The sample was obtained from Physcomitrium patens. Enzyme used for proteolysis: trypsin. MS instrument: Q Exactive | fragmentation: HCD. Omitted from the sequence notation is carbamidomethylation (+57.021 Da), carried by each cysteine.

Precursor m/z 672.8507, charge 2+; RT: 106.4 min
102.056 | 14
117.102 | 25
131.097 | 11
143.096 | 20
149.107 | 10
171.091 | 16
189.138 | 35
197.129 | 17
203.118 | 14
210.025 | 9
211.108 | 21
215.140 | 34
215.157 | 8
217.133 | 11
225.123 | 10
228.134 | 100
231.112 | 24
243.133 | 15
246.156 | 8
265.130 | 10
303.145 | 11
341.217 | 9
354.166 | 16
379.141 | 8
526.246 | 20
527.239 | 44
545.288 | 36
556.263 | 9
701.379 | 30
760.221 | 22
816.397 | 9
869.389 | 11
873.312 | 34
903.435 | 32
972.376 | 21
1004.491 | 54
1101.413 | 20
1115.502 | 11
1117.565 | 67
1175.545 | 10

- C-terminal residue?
  R (arginine).

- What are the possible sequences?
  VQITSDGVPICR
Probability correct: 0.99
Runners-up: none

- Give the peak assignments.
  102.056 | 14 [unassigned]
117.102 | 25 [unassigned]
131.097 | 11 [unassigned]
143.096 | 20 [unassigned]
149.107 | 10 [unassigned]
171.091 | 16 [unassigned]
189.138 | 35 [unassigned]
197.129 | 17 [int. VP]
203.118 | 14 [unassigned]
210.025 | 9 [unassigned]
211.108 | 21 [b2-17]
215.140 | 34 [int. IT]
215.157 | 8 [unassigned]
217.133 | 11 [unassigned]
225.123 | 10 [unassigned]
228.134 | 100 [b2]
231.112 | 24 [unassigned]
243.133 | 15 [unassigned]
246.156 | 8 [unassigned]
265.130 | 10 [unassigned]
303.145 | 11 [unassigned]
341.217 | 9 [b3]
354.166 | 16 [unassigned]
379.141 | 8 [unassigned]
526.246 | 20 [unassigned]
527.239 | 44 [unassigned]
545.288 | 36 [y4]
556.263 | 9 [unassigned]
701.379 | 30 [y6]
760.221 | 22 [unassigned]
816.397 | 9 [y7]
869.389 | 11 [unassigned]
873.312 | 34 [unassigned]
903.435 | 32 [y8]
972.376 | 21 [unassigned]
1004.491 | 54 [y9]
1101.413 | 20 [unassigned]
1115.502 | 11 [unassigned]
1117.565 | 67 [y10]
1175.545 | 10 [unassigned]

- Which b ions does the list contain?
  b2 and b3.

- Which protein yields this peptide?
  glycerophosphodiester phosphodiesterase (LOC112276983, A0A2K1L345), residues 392 to 403.

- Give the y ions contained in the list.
  y4, y6, y7, y8, y9 and y10.